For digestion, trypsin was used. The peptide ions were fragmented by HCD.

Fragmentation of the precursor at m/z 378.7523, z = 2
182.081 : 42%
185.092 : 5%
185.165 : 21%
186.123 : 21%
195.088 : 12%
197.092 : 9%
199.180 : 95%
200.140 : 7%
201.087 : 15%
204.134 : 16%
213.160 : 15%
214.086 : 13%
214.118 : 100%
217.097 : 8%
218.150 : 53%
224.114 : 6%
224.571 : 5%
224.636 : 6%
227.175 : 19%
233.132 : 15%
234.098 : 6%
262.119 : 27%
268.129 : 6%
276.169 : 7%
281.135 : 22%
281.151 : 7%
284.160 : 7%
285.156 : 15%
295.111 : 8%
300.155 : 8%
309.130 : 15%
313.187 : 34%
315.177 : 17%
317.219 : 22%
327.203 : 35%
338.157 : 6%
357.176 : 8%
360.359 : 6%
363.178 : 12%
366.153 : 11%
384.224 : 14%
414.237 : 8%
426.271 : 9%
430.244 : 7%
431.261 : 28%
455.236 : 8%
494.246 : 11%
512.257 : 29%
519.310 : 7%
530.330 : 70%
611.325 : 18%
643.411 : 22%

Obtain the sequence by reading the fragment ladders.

A precursor at m/z 378.7523 with charge 2+ means a neutral mass of 755.490 Da.

From the C-terminus, the y series, with water plus one proton (19.018) as its origin:
y2 218.150: +199.132 = a gap that could be A + K
y3 317.219: +99.069 = V
y4 431.261: +114.042 = N
y5 530.330: +99.069 = V
y6 643.411: +113.081 = L/I
Final y -> MH+: 113.09 = L/I

Sequence with mass gaps: LLVNV[199.132 Da]. Each L may be isoleucine.

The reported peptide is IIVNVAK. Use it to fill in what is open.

199.132 = AK (calculated 199.132)
Total: 755.491 Da calculated, 755.490 Da from the precursor.

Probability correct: 99%
Interpreted peaks:
  199.180 a2
  200.140 y2-H2O
  218.150 y2
  227.175 b2
  285.156 int NVA
  313.187 int VNV
  317.219 y3
  327.203 int IVN
  384.224 int VNVA
  414.237 y4-NH3
  426.271 int IVNV
  431.261 y4
  530.330 y5
  643.411 y6
Probably mixed in: GGFM(ox)IVGGGHGK (3+), giving y2 204.134, b3 262.119, y5 455.236, y6 512.257, y7 611.325